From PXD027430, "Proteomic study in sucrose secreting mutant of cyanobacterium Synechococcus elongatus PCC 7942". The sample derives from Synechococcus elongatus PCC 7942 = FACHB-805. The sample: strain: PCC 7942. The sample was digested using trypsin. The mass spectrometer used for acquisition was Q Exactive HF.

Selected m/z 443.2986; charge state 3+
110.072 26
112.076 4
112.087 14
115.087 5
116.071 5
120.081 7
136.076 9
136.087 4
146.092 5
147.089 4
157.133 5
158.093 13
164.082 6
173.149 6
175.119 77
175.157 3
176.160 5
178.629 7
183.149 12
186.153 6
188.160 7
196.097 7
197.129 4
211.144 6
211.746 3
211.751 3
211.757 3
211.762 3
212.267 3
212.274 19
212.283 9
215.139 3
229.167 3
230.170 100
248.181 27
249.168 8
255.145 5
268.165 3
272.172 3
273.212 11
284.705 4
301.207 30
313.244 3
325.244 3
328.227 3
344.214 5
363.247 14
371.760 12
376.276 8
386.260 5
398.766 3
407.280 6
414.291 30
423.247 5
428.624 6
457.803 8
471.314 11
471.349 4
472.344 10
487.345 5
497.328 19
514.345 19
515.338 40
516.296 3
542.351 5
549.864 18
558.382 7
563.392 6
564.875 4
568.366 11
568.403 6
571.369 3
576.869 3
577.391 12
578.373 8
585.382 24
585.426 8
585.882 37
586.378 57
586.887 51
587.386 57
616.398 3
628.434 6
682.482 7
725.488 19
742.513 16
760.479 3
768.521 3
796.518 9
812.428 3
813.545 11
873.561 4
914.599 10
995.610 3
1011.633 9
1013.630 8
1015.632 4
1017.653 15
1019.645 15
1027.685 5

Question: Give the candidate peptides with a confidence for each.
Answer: (tmt)-ALTAPLK(tmt)R - firm, 99%

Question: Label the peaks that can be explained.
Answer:
112.087  imm R-NH3
158.093  y1-NH3
175.119  y1
230.170  whole tag
273.212  a1
301.207  b1
363.247  y4-NH3^2
371.760  y4^2
398.766  y5-NH3^2
407.280  y5^2
414.291  b2
457.803  y6^2
487.345  a3
497.328  b3-H2O
514.345  y7^2
515.338  b3
558.382  a4
568.366  b4-H2O
568.403  int(PLK(tmt))
577.391  b7^2
586.378  b4
628.434  y3-NH3
725.488  y4-NH3
742.513  y4
768.521  a6
796.518  b6
813.545  y5
914.599  y6
1027.685  y7

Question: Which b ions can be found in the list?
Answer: b1, b2, b3, b4, b6 and b7.